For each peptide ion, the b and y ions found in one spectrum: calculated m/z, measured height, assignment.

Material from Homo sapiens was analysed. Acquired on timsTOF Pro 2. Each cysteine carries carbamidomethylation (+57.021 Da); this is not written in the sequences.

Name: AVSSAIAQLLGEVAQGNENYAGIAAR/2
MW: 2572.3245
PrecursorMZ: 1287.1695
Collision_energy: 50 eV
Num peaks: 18
317.19 100 y3
416.21 23 b5
487.30 32 y5
529.30 46 b6
558.34 9 y6
600.34 27 b7
728.39 12 b8
835.44 18 y8
841.48 56 b9
954.56 33 b10
1011.58 8 b11
1135.55 59 y11
1239.69 43 b13
1263.61 32 y12
1310.73 12 b14
1334.64 41 y13
1433.71 41 y14
1619.78 35 y16

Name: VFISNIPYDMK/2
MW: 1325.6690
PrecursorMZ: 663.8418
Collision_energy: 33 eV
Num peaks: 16
247.14 25 b2
278.15 17 y2
360.23 12 b3
393.18 10 y3
447.26 8 b4
556.24 7 y4
561.30 14 b5
653.30 100 y5
674.39 16 b6
766.38 15 y6
771.44 5 b7
880.42 9 y7
967.46 65 y8
1080.54 59 y9
1180.57 11 b10
1227.61 10 y10

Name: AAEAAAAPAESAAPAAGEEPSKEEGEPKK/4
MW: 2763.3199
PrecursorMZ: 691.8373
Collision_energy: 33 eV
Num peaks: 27
343.16 35 b4
372.26 28 y3
414.20 28 b5
485.24 48 b6
556.27 51 b7
558.32 24 y5
564.80 44 y10^2+
693.84 72 y12^2+
722.35 24 y13^2+
757.87 61 y14^2+
793.39 28 y15^2+
841.92 100 y16^2+
853.41 24 b10
877.43 29 y17^2+
912.95 43 y18^2+
940.44 19 b11
944.50 37 y8
956.47 41 y19^2+
1011.47 23 b12
1020.99 27 y20^2+
1031.54 6 y9
1056.51 29 y21^2+
1082.51 29 b13
1105.03 37 y22^2+
1128.59 16 y10
1140.55 28 y23^2+
1309.61 5 b28^2+

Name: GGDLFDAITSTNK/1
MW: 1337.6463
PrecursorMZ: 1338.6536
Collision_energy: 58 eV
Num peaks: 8
550.28 43 y5
663.37 100 y6
676.29 40 b7
734.40 28 y7
789.38 51 b8
849.43 31 y8
1109.58 18 y10
1192.55 33 b12

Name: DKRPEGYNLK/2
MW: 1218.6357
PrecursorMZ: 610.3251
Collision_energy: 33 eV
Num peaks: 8
260.20 31 y2
374.24 65 y3
400.23 20 b3
683.35 49 b6
820.42 23 y7
846.41 100 b7
960.45 72 b8
1073.54 23 b9

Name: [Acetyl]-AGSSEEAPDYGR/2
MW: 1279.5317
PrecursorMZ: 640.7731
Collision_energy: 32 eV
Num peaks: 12
258.11 68 b3
395.20 46 y3
474.18 47 b5
510.23 14 y4
603.23 87 b6
607.28 100 y5
674.26 88 b7
678.32 71 y6
807.36 38 y7
936.41 71 y8
1023.44 94 y9
1167.49 42 y11

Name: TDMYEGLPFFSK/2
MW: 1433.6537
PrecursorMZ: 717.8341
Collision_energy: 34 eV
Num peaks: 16
217.08 32 b2
234.14 18 y2
348.12 52 b3
381.21 23 y3
511.19 37 b4
528.28 8 y4
625.33 73 y5
640.23 18 b5
697.25 4 b6
738.42 44 y6
795.44 100 y7
810.33 41 b7
924.48 66 y8
1054.45 17 b9
1087.55 46 y9
1218.59 14 y10